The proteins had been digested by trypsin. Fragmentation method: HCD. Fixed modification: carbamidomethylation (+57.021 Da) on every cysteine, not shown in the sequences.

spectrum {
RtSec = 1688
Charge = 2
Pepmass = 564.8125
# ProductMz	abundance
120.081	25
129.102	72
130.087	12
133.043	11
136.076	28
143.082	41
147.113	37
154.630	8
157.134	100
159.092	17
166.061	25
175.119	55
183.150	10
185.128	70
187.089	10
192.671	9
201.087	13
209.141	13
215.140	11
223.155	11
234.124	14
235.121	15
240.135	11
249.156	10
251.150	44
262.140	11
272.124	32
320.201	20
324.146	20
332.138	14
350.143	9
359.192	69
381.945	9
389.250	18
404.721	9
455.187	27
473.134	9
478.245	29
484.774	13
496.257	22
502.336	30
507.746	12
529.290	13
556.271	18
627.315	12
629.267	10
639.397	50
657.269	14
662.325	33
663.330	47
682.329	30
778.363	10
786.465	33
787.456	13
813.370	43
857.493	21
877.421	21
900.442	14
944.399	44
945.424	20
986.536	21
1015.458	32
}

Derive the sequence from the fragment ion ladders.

The precursor at m/z 564.8125, charge 2+, has a neutral mass of 1127.610 Da.

Stepping through the y ions from the C-terminus, beginning from water plus a proton (19.018):
y1 175.119: +156.101 = R
y3 389.250: +214.131 = possibly L/I + T (order not shown)
y4 502.336: +113.086 = L/I
y5 639.397: +137.061 = H
y6 786.465: +147.068 = F
y7 857.493: +71.028 = A
y8 986.536: +129.043 = E
Intact peptide (MH+) less the final y ion: 142.08 = maybe A + A

The b ladder begins at 1.007 (a proton) and is read from the N-terminus:
b2 143.082: +142.075 = maybe A + A
b3 272.124: +129.042 = E

Reading, N- to C-terminus: [142.075]EAFHL[214.131]R (unresolved stretches are given as masses). Each L may be isoleucine.

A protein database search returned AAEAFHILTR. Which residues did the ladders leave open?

142.075: AA, 142.074 by calculation
214.131: LT, 214.132 by calculation
Total: 1127.609 Da calculated, 1127.610 Da from the precursor.

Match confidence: 0.99
Ions assigned: 175.119 = y1, 639.397 = y5, 143.082 = b2, 786.465 = y6, 272.124 = b3, 502.336 = y4, 120.081 = Imm-F, 857.493 = y7, 986.536 = y8, 320.201 = y5++, 389.250 = y3, 484.774 = y8-H2O++, 529.290 = y9++